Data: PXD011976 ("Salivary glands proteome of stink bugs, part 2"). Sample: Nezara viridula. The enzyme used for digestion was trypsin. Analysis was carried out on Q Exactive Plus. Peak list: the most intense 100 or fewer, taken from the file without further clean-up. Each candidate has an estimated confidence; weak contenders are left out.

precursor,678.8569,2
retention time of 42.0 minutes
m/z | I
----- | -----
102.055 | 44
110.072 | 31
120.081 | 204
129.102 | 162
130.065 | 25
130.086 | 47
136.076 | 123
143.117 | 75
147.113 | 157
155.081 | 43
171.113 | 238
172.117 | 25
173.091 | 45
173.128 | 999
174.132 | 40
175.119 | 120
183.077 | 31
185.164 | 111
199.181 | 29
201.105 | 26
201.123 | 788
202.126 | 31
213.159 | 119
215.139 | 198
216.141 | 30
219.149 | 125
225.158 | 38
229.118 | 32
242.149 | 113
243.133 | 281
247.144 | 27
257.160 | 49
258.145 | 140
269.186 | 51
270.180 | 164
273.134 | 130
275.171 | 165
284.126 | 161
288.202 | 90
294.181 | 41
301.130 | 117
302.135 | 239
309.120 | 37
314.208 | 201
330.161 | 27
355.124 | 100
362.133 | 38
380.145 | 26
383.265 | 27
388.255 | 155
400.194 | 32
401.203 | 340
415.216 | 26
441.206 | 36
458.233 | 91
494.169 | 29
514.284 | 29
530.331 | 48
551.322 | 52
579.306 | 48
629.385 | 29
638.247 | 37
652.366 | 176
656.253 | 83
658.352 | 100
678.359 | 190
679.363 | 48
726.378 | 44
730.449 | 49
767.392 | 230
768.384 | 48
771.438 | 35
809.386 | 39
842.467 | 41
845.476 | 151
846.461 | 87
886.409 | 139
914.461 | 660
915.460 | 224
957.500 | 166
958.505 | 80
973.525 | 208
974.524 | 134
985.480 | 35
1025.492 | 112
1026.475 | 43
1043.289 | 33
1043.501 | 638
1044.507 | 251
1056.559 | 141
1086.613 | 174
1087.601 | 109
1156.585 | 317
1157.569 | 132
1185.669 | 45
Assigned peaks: 147.11 y1, 275.17 y2, 388.26 y3, 551.32 y4, 652.37 y5, 767.39 y6, 914.46 y7, 1043.50 y8, 1156.59 y9, 201.12 b2, 314.21 b3, 129.10 y1-H2O, 130.09 y1-NH3, 257.16 y2-H2O, 258.15 y2-NH3, 1025.49 y8-H2O, 1026.48 y8-NH3, 173.13 a2, 215.14 internal IE-CO, 242.15 internal IQ, 243.13 internal IE, 362.13 internal DTY-H2O, 380.15 internal DTY, 102.06 imm. E, 120.08 imm. F, 136.08 imm. Y, 174.13 a2 iso1, 202.13 b2 iso1, 216.14 internal IE-CO iso1, 915.46 y7 iso1, 1044.51 y8 iso1
Top hit: SLIEFDTYIQK (prob. 0.99)
Mods: none | Precursor mass error: +1.4 ppm | Intensity explained: 55% | From protein: Uncharacterized protein (NEZAVI_LOCUS2728, A0A9P0E8G3) | Location: 111-121 | Protein's organism: Nezara viridula